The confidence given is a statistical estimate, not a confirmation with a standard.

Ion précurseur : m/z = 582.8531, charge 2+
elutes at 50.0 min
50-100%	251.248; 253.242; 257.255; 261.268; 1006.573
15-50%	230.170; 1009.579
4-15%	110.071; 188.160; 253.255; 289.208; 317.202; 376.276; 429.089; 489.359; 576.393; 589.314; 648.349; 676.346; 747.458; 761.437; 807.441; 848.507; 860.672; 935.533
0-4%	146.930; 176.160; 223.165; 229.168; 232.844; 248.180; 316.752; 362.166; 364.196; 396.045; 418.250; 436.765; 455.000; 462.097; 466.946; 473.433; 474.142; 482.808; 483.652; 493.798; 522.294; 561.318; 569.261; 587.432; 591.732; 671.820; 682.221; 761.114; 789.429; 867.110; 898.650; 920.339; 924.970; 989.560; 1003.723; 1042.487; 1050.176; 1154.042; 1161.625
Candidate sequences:
- (+229.16)-STGNSLK(+229.16) (90%)
Chemical formula: C44[13C]8H91N11[15N]2O16 | Calculated monoisotopic mass: 1163.6916 Da | Precursor error: +0.1 ppm | Matched intensity: 18% | Cleavages seen: 5 of 6 | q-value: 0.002 | From protein: Citrate transport protein (MGAL_10B017470, A0A8B6GQ82) | Taxon: Mytilus galloprovincialis | Measured neutral mass: 1163.692 Da
Peak assignments:
376.276  y1 +K(+229.16)
489.359  y2 +L
576.393  y3 +S
747.458  y5 +GN
848.507  y6 +T
317.202  b1 +(+229.16)-S
418.250  b2 +T
589.314  b4 +GN
676.346  b5 +S
789.429  b6 +L
289.208  a1
561.318  a4
648.349  a5
761.437  a6
230.170  cleaved tag

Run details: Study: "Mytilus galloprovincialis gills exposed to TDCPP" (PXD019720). The sample was sourced from Mytilus galloprovincialis. Recorded for this sample: run type: fraction series; material: gills; mixed conditions: control, solvent control (acetone) and TDCPP 10 µg/L at 7 and 28 days; extract: high pH reversed-phase peptide fraction; fraction: fraction 5. Digest: trypsin. Measured on LTQ Orbitrap Elite.